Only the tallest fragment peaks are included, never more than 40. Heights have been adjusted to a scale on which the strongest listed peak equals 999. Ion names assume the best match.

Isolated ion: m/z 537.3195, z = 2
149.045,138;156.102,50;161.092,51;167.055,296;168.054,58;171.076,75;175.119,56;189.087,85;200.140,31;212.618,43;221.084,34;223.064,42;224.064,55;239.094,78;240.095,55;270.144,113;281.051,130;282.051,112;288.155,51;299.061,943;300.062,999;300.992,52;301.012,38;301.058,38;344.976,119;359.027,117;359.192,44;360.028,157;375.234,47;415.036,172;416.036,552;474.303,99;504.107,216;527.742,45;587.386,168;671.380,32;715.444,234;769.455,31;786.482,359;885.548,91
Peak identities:
- y1 +R, 175.119
- y2 +K[+72.0211], 375.234
- y3 +V, 474.303
- y4 +I, 587.386
- y5 +Q, 715.444
- y6 +A, 786.482
- y7 +V, 885.548
- b2 +ST, 189.087
- b3 +V, 288.155
- b4 +A, 359.192
- y6-NH3, 769.455
- b2-H2O, 171.076
- b3-H2O, 270.144
- a2, 161.092
Assignment: STVAQIVK[+72.0211]R
ID confidence: 0.90
Could also be: n/a
Modifications: lactylation on K8; Molecular formula: C46H84N14O15; Precursor error: +0.4 ppm; Intensity explained: 25%; Bonds covered: 7 of 8; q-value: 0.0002; Source protein: ATP synthase subunit alpha (LOC113206634, A0A482JNV8)

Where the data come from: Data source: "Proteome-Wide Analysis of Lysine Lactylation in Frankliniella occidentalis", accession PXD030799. Species sampled: Frankliniella sp. BIOUG14947-G11. Conditions of this sample: material: whole insect; extract: anti-lactyllysine immunoaffinity enrichment. The proteins had been digested by trypsin. Instrument and fragmentation method: Q Exactive HF, HCD.